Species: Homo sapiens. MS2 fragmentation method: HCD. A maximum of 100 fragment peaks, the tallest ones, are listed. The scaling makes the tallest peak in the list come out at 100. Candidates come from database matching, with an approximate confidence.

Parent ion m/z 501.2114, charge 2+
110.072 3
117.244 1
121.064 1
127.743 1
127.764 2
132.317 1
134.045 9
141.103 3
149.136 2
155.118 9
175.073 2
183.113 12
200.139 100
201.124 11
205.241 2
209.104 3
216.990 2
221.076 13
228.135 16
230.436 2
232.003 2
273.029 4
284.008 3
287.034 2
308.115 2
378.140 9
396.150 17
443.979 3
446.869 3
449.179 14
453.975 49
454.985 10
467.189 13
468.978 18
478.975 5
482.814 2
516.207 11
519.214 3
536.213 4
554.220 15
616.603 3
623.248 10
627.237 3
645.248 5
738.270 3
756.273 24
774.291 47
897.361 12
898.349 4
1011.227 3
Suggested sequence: NIEEHASSD
Assignment confidence: almost certain, 99%
Calculated monoisotopic mass: 1000.4098 Da
Precursor error: -1.5 ppm
Bond coverage: 5 of 8
Source protein: Ras-related protein Rab-8B (RAB8B, Q92930)
Order taken from the database: N1-I2, H5-S7
Peak assignments: a2+ at 200.14, y7+ at 774.29, internal EEH at 396.15, b2+ at 228.14, y2+ at 221.08, internal EEHA at 467.19, y5+ at 516.21, y1+ at 134.05, internal EEH-H2O at 378.14, y6+ at 645.25, internal HA at 209.10, y6-H2O+ at 627.24, imm H at 110.07, internal SS at 175.07